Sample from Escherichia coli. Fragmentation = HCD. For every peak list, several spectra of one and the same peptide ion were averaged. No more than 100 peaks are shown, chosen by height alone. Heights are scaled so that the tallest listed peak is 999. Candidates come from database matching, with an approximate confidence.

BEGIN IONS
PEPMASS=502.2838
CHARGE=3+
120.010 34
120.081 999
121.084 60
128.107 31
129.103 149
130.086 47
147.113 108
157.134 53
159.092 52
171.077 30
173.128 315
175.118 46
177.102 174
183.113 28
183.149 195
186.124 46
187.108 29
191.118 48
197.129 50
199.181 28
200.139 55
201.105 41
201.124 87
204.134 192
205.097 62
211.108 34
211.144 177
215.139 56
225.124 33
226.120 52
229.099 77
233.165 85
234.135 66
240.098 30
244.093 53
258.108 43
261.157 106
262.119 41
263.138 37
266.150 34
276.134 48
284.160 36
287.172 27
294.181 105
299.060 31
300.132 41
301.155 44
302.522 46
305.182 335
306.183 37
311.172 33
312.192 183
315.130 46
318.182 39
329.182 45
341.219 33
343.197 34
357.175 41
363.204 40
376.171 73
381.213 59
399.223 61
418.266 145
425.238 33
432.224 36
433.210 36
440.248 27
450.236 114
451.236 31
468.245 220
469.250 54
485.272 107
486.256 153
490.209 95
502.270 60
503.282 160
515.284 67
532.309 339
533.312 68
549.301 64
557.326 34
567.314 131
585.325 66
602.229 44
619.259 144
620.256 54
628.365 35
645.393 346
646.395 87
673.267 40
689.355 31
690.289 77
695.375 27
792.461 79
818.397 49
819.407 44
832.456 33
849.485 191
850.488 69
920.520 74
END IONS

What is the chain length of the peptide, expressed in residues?
It has 15 residues.

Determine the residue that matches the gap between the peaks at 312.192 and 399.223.
The step is 87.031; serine (S) has residue mass 87.032 and matches it.

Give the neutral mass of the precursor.
In daltons, 1503.830, from (m/z − 1.00728) × 3.

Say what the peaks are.
147.113 y1 | 204.134 y2 | 305.182 y3 | 418.266 y4 | 532.309 y5 | 645.393 y6 | 792.461 y7 | 849.485 y8 | 920.520 y9 | 211.144 b2 | 312.192 b3 | 399.223 b4 | 486.256 b5 | 585.325 b6 | 129.103 y1-H2O | 130.086 y1-NH3 | 186.124 y2-H2O | 187.108 y2-NH3 | 287.172 y3-H2O | 201.124 y4-NH3^2 | 515.284 y5-NH3 | 628.365 y6-NH3 | 832.456 y8-NH3 | 294.181 b3-H2O | 381.213 b4-H2O | 468.245 b5-H2O | 567.314 b6-H2O | 695.375 b8-H2O | 183.149 a2 | 557.326 a6 | 177.102 GF-CO internal | 197.129 LT-H2O internal | 205.097 GF internal | 215.139 LT internal | 233.165 FL-CO internal | 261.157 FL internal | 276.134 AGF internal | 311.172 NLT-H2O internal | 318.182 GFL internal | 329.182 NLT internal | 341.219 LNL internal | 432.224 GFLN internal | 120.081 imm F | 121.084 imm F 13C | 306.183 y3 13C | 469.250 b5-H2O 13C | 533.312 y5 13C | 646.395 y6 13C | 850.488 y8 13C

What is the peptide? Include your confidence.
PLTSSVAGFLNLTGK (prob. 99%)

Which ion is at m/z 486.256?
The peak at m/z 486.256 is assigned to b5, which represents the first 5 residues (PLTSS), charge 1+.